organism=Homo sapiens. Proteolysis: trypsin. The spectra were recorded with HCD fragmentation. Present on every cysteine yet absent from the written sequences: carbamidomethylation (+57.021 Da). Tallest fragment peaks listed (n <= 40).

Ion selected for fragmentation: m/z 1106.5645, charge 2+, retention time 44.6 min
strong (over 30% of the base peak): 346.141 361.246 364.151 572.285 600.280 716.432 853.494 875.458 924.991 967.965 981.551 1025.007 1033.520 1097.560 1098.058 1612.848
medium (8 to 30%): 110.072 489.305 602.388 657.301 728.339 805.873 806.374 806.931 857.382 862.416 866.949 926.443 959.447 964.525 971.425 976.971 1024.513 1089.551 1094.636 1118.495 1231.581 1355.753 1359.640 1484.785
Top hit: FSEVHGAENFIQHNLQTLK
How sure: confident, 99%
Formula: C99H150N28O30; Mass error: +3.2 ppm; Protein: Lysophosphatidic acid receptor 6 (LPAR6, P43657)
Identified fragments:
361.246,y3
489.305,y4
602.388,y5
716.432,y6
853.494,y7
981.551,y8
1094.636,y9
1355.753,y11
1484.785,y12
1612.848,y14
806.931,y14^2
875.458,y15^2
924.991,y16^2
364.151,b3
600.280,b5
657.301,b6
728.339,b7
857.382,b8
971.425,b9
1118.495,b10
1231.581,b11
1359.640,b12
805.873,b14^2
862.416,b15^2
926.443,b16^2
976.971,b17^2
1033.520,b18^2
964.525,y8-NH3
866.949,y15-NH3^2
346.141,b3-H2O
967.965,b17-H2O^2
1024.513,b18-H2O^2
1025.007,b18-NH3^2
572.285,a5
1097.560,p-H2O^2
1098.058,p-NH3^2
110.072,Imm-H
806.374,b14^2 isotope